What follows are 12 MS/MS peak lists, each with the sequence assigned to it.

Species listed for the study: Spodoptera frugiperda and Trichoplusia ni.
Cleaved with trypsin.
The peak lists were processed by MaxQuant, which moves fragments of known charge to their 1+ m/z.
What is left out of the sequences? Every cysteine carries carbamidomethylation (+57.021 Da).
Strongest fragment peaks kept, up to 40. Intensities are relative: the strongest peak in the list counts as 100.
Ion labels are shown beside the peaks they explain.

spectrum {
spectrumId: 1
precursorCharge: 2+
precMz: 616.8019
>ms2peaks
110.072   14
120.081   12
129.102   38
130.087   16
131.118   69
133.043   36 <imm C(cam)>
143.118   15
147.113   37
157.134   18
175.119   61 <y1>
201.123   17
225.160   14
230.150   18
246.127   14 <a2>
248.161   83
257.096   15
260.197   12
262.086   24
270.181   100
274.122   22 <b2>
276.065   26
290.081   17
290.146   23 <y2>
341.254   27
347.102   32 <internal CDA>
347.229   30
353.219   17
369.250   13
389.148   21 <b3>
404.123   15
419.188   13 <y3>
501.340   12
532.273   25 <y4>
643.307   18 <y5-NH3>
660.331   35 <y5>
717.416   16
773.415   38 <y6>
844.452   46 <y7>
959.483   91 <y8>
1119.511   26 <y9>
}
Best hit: LCDALQLEDR - confident, 99%
Mods: only the fixed ones
Precursor error: +2.1 ppm
Bonds covered: 9 of 9
Precursor neutral mass: 1231.589 Da

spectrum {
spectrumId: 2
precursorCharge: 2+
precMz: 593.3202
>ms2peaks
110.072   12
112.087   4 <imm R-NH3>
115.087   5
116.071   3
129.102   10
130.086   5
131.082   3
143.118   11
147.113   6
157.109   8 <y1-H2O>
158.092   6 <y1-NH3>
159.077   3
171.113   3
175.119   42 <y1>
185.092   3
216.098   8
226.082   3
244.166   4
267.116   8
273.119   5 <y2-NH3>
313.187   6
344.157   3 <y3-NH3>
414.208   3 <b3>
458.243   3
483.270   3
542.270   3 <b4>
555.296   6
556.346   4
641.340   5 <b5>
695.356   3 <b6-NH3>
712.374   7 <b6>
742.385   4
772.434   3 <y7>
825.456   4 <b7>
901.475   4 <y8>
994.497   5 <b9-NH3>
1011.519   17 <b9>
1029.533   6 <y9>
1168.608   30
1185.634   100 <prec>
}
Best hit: RQEQVALADR - confident, 99%
Mods: none
Precursor error: -0.3 ppm
Bonds covered: 8 of 9
Precursor neutral mass: 1184.626 Da

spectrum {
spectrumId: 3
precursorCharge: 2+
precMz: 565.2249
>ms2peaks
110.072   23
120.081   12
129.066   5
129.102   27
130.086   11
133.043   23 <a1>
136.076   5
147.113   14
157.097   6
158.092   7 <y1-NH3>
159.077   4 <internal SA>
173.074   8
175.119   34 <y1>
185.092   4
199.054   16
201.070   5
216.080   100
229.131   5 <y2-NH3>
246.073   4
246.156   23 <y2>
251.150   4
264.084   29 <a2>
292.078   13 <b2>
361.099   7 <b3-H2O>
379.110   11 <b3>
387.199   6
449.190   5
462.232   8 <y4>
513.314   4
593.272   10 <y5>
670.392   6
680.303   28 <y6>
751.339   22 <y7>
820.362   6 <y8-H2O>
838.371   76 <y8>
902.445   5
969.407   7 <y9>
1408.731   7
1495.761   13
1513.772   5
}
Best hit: CMSASMSEAR - confident, 99%
Mods: only the fixed ones
Precursor error: -0.8 ppm
Bonds covered: 8 of 9
Precursor neutral mass: 1128.435 Da

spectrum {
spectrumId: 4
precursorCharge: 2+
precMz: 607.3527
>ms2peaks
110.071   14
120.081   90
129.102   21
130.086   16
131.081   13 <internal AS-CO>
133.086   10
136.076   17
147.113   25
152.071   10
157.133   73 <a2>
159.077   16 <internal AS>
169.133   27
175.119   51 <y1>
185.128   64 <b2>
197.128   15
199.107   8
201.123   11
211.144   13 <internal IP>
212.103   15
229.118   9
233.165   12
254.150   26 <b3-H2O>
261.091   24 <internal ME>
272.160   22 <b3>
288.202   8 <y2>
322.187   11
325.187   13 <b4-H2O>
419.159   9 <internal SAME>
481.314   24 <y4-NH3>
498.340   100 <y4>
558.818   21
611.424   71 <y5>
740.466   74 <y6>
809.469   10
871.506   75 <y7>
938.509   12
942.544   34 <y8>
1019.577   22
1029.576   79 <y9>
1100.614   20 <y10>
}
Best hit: LASAMEIPLLR - confident, 99%
Mods: none
Precursor error: +0.7 ppm
Bonds covered: 9 of 10
Precursor neutral mass: 1212.691 Da

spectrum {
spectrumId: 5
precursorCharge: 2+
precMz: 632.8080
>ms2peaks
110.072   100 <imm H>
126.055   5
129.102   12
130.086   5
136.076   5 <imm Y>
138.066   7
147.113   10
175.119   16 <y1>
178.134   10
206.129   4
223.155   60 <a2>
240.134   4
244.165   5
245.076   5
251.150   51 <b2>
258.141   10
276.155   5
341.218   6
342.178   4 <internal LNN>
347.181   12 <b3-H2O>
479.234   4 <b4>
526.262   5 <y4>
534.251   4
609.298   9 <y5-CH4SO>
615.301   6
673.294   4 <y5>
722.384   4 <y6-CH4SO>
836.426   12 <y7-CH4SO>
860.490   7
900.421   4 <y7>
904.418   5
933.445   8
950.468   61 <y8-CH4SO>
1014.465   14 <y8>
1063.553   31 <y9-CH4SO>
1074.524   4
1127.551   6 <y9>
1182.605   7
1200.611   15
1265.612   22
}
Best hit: HLNNIM(ox)YSTR - confident, 99%
Mods: oxidation on M6
Precursor error: -1.2 ppm
Bonds covered: 7 of 9
Precursor neutral mass: 1263.601 Da

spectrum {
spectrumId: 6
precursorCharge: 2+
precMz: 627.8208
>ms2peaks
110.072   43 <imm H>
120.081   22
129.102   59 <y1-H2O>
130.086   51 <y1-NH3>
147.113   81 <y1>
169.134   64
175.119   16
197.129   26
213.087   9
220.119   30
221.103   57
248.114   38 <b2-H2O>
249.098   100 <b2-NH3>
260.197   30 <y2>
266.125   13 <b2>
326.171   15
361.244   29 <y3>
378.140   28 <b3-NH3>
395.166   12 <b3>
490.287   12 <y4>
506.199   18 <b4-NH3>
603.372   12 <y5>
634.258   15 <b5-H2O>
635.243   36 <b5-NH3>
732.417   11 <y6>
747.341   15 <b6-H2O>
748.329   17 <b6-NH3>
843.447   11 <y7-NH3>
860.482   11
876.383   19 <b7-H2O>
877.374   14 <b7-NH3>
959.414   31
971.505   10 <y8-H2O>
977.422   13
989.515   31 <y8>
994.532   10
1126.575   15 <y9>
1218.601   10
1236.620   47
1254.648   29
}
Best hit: QHEQELETLK - confident, 99%
Mods: none
Precursor error: +1.5 ppm
Bonds covered: 9 of 9
Precursor neutral mass: 1253.627 Da

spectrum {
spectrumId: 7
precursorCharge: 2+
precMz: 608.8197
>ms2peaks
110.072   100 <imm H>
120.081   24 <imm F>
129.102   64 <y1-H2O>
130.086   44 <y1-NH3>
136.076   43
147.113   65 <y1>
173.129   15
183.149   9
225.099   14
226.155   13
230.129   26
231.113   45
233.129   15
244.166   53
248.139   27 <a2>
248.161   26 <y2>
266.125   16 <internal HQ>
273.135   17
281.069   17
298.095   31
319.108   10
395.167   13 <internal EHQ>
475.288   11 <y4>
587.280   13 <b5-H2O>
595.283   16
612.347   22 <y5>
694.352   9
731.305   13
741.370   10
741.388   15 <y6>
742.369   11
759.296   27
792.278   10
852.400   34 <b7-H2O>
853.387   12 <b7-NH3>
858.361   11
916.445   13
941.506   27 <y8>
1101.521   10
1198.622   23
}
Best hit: QFSIEHQVTK - confident, 99%
Mods: none
Precursor error: +0.0 ppm
Bonds covered: 6 of 9
Precursor neutral mass: 1215.625 Da

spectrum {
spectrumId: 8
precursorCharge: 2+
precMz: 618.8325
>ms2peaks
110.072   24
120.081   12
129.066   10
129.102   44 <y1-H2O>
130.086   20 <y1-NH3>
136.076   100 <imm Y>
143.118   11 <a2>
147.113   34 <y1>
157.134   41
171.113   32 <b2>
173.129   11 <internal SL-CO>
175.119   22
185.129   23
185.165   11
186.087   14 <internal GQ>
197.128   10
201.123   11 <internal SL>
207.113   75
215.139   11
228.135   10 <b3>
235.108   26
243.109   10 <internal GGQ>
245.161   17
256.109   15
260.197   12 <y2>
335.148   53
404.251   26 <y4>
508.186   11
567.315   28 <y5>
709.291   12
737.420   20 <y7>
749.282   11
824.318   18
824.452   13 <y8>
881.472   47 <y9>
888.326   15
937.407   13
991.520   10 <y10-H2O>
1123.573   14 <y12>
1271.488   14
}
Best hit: LGGQGSGLYGSLK - confident, 99%
Mods: none
Precursor error: -0.4 ppm
Bonds covered: 10 of 12
Precursor neutral mass: 1235.650 Da

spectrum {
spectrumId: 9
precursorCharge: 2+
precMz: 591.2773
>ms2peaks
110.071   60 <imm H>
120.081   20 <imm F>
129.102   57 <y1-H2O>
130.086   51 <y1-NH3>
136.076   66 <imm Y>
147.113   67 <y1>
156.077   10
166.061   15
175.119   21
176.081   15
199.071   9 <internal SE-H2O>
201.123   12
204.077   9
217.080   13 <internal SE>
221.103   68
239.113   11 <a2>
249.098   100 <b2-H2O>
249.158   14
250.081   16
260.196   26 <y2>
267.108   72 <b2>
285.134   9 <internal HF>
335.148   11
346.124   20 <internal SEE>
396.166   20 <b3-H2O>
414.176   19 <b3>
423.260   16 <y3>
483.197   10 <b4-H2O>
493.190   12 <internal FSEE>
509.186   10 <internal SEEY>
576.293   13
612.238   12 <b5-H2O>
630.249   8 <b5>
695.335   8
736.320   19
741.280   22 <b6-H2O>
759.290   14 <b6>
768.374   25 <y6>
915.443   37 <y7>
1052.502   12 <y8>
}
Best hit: EHFSEEYLK - confident, 99%
Mods: none
Precursor error: -0.0 ppm
Bonds covered: 7 of 8
Precursor neutral mass: 1180.540 Da

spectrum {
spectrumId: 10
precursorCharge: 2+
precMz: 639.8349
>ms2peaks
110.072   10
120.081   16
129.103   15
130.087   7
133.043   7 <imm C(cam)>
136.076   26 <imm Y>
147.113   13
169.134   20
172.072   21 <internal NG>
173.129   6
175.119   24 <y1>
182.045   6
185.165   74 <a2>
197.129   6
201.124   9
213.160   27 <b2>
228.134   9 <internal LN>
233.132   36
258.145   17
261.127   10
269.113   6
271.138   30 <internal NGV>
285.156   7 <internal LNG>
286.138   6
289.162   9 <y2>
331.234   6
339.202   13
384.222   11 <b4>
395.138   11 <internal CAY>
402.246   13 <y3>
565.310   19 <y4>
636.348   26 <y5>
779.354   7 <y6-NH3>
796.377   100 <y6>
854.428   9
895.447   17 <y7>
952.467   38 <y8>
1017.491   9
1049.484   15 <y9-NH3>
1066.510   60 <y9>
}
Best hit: VLNGVCAYLNR - confident, 99%
Mods: only the fixed ones
Precursor error: +0.2 ppm
Bonds covered: 9 of 10
Precursor neutral mass: 1277.655 Da

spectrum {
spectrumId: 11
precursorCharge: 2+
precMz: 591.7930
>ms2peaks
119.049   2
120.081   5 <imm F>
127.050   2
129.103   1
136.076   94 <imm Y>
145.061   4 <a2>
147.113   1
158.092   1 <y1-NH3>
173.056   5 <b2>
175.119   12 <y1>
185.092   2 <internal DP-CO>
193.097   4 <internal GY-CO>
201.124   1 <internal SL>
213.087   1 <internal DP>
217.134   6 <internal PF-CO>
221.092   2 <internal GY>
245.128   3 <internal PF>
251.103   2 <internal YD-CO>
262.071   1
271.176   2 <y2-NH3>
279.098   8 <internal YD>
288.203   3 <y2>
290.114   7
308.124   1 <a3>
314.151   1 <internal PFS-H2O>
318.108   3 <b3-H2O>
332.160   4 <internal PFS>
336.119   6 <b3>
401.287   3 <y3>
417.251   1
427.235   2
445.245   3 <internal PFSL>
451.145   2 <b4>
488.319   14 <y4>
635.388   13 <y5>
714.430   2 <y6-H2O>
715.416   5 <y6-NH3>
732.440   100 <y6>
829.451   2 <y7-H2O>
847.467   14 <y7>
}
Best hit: DGYDPFSLLR - confident, 99%
Mods: none
Precursor error: -0.2 ppm
Bonds covered: 8 of 9
Precursor neutral mass: 1181.571 Da

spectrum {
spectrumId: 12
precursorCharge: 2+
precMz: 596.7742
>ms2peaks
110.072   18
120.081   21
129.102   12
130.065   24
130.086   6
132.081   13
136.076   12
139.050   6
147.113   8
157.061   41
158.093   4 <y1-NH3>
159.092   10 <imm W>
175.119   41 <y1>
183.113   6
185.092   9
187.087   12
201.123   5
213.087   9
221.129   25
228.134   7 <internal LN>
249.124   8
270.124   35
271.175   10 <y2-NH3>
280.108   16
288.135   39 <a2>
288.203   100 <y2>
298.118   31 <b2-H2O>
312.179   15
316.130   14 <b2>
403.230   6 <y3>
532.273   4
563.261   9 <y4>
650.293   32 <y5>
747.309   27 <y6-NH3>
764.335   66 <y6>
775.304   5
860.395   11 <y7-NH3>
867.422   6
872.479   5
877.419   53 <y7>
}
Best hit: EWLNSCDIR - confident, 99%
Mods: only the fixed ones
Precursor error: -0.3 ppm
Bonds covered: 7 of 8
Precursor neutral mass: 1191.534 Da